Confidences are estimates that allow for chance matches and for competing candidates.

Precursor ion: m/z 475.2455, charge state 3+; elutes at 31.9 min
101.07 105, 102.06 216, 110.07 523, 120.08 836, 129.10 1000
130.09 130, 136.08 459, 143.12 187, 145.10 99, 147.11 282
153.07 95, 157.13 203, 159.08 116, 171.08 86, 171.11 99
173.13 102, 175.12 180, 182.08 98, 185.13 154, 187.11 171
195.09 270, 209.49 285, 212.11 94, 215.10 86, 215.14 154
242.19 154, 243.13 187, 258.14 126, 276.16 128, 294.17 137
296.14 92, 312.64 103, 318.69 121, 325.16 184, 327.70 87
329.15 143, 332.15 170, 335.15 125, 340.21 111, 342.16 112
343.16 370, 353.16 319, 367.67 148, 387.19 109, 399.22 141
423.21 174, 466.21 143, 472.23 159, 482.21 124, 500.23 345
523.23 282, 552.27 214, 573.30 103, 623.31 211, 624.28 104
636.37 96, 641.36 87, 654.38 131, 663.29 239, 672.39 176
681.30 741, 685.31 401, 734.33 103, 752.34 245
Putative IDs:
- IKLESTAGTGHFY 99%
Elemental formula: C65H98N16O20
Mass error: +0.2 ppm
Share of listed intensity explained: 43%
Organism: Cupriavidus necator
Peptide ends: one end was not made by the enzyme
Peak assignments:
120.08,imm F
681.30,y6
110.07,imm H
136.08,imm Y
353.16,int(GTGH)
523.23,y4
752.34,y7
663.29,y6-H2O
102.06,imm E
672.39,b6
332.15,y6-H2O^2+
242.19,b2
367.67,y7-H2O^2+
466.21,y3
329.15,y2
654.38,b6-H2O
342.16,int(GHF)
624.28,y5
734.33,y7-H2O
312.64,y5^2+
182.08,y1
296.14,int(TGH)
327.70,b6-H2O^2+

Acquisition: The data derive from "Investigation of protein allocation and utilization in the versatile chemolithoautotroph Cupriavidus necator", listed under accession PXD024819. Sample from Cupriavidus necator H16. The sample: strain: H16 (DSM 428); genome: GCA_000009285.2; material: whole cells; setting: chemostat steady state; medium: minimal medium, ammonium limitation (fructose carbon source); dilution rate: 0.20 per hour. Digestion of the proteins employed trypsin. Precursors were fragmented using HCD; instrument: Q Exactive HF.